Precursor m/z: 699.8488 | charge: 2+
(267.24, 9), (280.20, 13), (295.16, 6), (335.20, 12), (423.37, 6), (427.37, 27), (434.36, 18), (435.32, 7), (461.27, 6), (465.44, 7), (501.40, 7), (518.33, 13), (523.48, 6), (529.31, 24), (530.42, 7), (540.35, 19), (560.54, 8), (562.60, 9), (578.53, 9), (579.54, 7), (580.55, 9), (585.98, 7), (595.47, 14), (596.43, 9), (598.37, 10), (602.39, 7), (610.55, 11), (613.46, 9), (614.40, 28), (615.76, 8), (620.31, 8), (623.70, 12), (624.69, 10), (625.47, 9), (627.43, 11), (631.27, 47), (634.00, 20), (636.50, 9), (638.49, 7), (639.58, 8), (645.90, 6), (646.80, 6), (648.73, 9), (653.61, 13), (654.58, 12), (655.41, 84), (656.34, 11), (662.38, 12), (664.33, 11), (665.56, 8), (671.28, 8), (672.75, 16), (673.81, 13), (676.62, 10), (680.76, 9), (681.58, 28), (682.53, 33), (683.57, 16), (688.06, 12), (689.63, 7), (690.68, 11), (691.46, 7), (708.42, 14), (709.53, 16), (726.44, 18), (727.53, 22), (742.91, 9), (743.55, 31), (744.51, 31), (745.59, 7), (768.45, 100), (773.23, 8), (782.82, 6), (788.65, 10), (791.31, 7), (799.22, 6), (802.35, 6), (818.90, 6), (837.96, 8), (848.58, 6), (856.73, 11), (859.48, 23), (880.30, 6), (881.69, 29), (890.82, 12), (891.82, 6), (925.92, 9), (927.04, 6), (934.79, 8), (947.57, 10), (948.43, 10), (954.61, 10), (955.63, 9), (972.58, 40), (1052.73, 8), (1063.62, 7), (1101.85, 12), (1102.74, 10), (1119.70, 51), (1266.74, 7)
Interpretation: SSTAGNILDLFFGG - near certain, 99%
Molecular formula: C63H95N15O21
Mass error: +0.3 ppm
Explained intensity: 40%
Cleavages seen: 8 of 13
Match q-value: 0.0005
Protein: Uncharacterized protein YpzJ (ypzJ, C0H447)
Protein's organism: Bacillus subtilis
Specificity: one end was not made by the enzyme
Stretches of unproven order: S1-A4, G5-N6
Ions assigned:
- 280.20: y3+ +FGG
- 427.37: y4+ +F
- 540.35: y5+ +L
- 655.41: y6+ +D
- 768.45: y7+ +L
- 881.69: y8+ +I
- 1052.73: y10+ +GN
- 518.33: b6+
- 631.27: b7+ +I
- 859.48: b9+ +LD
- 972.58: b10+ +L
- 1119.70: b11+ +F
- 1266.74: b12+ +F
- 501.40: b6-NH3+
- 613.46: b7-H2O+
- 614.40: b7-NH3+
- 726.44: b8-H2O+
- 727.53: b8-NH3+
- 954.61: b10-H2O+
- 656.34: y6+ isotope

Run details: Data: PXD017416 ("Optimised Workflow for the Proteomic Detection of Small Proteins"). Species: Bacillus subtilis subsp. subtilis str. 168. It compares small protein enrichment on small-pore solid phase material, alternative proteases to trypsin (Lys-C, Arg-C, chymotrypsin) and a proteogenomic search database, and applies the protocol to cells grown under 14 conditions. Sample conditions: strain: 168 trp+; material: cells (intracellular proteins); extract: Lys-C digest; method: LTQ Orbitrap Elite, CID. Proteins were subjected to digestion with trypsin. Acquired with CID fragmentation. The fragment scans are low resolution (about ±0.5 m/z).